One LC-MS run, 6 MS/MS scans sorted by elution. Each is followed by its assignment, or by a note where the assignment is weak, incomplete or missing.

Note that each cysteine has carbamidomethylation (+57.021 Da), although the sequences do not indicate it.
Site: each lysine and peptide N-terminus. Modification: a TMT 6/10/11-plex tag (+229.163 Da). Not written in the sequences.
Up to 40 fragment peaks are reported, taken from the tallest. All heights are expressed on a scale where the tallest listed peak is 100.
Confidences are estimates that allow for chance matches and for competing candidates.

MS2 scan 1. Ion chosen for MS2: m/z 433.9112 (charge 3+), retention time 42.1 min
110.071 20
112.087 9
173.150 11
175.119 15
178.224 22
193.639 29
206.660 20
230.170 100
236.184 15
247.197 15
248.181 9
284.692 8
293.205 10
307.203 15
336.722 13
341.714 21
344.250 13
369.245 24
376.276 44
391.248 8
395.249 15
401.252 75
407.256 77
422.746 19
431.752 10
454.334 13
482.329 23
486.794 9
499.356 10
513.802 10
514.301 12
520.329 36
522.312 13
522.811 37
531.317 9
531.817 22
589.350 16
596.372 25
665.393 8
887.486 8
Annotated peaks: y1 376.28, y3 520.33, b1²⁺ 193.64, b2 499.36, b3²⁺ 307.20, y4-H3PO4 589.35, b2-NH3 482.33, b3-NH3 596.37, b4-H3PO4²⁺ 341.71, prec-H3PO4³⁺ 401.25, R-NH3 immonium 112.09, whole tag 230.17
Sequences that fit:
1. RINS(ph)SGK: 0.99
Mass error: +0.3 ppm | Intensity explained: 47% | From protein: Mesoderm induction early response protein 1 (Mier1, Q5UAK0) | Protein positions: 479-485

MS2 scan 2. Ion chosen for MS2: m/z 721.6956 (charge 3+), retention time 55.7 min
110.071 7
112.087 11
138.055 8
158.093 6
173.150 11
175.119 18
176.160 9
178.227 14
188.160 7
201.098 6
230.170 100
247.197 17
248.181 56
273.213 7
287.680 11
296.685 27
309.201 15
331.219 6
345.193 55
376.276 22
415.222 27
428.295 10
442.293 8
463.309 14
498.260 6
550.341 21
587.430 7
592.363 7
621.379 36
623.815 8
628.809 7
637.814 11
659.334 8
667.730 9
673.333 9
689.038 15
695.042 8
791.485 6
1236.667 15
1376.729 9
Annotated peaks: y1 376.28, y2 463.31, y3 550.34, y4 621.38, y6 791.49, y11 1236.67, b1 331.22, b3²⁺ 287.68, b4²⁺ 345.19, y13-H3PO4 1376.73, b6-H3PO4²⁺ 415.22, b11-H3PO4²⁺ 637.81, b12-H3PO4²⁺ 673.33, prec-H3PO4³⁺ 689.04, R-NH3 immonium 112.09, whole tag 230.17
Sequences that fit:
1. TSRDAS(ph)PSSSSAVASSK: 0.99
Mass error: +1.3 ppm | Intensity explained: 56% | From protein: Periphilin-1 (Pphln1, Q8K2H1) | Protein positions: 214-230

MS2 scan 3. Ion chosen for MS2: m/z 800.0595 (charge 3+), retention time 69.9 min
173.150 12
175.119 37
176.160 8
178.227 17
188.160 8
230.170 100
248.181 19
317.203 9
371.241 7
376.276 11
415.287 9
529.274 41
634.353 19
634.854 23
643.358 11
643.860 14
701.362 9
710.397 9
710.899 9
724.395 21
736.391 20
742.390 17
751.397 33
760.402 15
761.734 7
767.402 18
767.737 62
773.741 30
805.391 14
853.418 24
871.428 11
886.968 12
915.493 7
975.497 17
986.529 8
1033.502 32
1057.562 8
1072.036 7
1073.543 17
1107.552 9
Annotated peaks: y1 175.12, y4 529.27, b1 317.20, b6 805.39, b8 1033.50, b10²⁺ 724.40, y8-H3PO4 853.42, y10-H3PO4²⁺ 634.35, prec-H3PO4³⁺ 767.40, whole tag 230.17, y10-H3PO4²⁺ 13C 634.85
Sequences that fit:
1. SGSSQELDGKPSAS(ph)PQER: 0.80
2. SGSSQELDGKPS(ph)ASPQER: 0.10
From protein: Serine/arginine repetitive matrix protein 2 (Srrm2, Q8BTI8) | Protein positions: 1495-1512

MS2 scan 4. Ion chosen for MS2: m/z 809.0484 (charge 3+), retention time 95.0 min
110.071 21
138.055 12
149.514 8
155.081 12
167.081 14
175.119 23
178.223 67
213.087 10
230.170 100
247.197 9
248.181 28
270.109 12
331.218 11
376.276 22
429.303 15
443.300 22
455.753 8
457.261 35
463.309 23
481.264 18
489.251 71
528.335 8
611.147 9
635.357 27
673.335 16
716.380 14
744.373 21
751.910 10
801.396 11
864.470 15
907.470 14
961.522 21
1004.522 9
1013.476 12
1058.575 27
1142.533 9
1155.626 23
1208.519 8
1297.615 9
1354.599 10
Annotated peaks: y1 376.28, y2 463.31, y4 635.36, y7 907.47, y8 1004.52, b3 489.25, b5 673.34, b6 744.37, b7 801.40, b9 1013.48, a6 716.38, int. GDP 270.11, whole tag 230.17
Sequences that fit:
1. SGDPSAGPDAGLS(ph)PGSQGDSK: 0.99
Mass error: +0.9 ppm | Intensity explained: 43% | From protein: Unconventional myosin-IXb (Myo9b, Q9QY06) | Protein positions: 1359-1379

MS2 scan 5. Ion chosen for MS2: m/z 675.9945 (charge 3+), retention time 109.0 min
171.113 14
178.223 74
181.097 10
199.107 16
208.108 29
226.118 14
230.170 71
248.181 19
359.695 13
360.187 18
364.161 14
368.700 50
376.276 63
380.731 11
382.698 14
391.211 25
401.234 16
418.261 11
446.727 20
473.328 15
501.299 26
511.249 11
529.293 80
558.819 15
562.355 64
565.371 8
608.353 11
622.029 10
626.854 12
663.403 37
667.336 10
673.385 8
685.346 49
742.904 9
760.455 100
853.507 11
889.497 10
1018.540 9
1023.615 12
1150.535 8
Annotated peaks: y1 376.28, y2 562.36, y3 663.40, y4 760.46, y4²⁺ 380.73, y5 889.50, y6 1018.54, b3 401.23, b4 529.29, b6-H3PO4 685.35, a4 501.30, int. PT-CO 171.11, int. PT-H2O 181.10, int. PT 199.11, int. PQ 226.12, whole tag 230.17
Sequences that fit:
1. GGGQSS(ph)PQEEPTWK: 0.80
2. GGGQS(ph)SPQEEPTWK: 0.15
From protein: Pre-mRNA-splicing factor CWC22 homolog (Cwc22, Q8C5N3) | Protein positions: 101-114

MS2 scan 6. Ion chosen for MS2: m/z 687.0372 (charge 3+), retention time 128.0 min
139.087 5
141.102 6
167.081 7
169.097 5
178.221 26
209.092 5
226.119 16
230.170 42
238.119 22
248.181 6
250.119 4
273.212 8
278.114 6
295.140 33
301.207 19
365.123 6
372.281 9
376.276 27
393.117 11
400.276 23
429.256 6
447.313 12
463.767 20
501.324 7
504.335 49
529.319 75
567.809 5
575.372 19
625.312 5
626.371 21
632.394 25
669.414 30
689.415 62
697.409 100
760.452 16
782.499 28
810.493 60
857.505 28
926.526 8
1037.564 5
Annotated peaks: y1 376.28, y2 447.31, y3 504.34, y4 575.37, y5 632.39, y6 689.42, y7 760.45, y8 857.51, y8²⁺ 429.26, y11²⁺ 625.31, b1 301.21, b2 400.28, b3 529.32, b4 626.37, b5 697.41, b6 810.49, y9-H3PO4 926.53, y9-H3PO4²⁺ 463.77, a1 273.21, a2 372.28, a3 501.32, a5 669.41, a6 782.50, int. PA-CO 141.10, int. PA 169.10, int. PQ 226.12, int. PQS(ph) 393.12, whole tag 230.17
Sequences that fit:
1. AVEPALPQS(ph)PAGGAGAK: 0.99
Mass error: -0.9 ppm | Intensity explained: 85% | From protein: Ribosome biogenesis protein SLX9 homolog (Slx9, P58468) | Protein positions: 30-46

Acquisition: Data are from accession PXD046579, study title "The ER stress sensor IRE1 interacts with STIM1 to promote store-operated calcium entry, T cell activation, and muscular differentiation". Organism: Mus musculus. Sample conditions: strain: mouse embryonic fibroblasts; material: cells; medium: 25 mM glucose medium; extract: Fe-NTA phosphopeptide enrichment; mixed genotypes: IRE1 knockout and IRE1 knockout with IRE1-HA re-expression. The proteins were cleaved with trypsin. How were the spectra acquired? On Orbitrap Fusion Lumos, using HCD.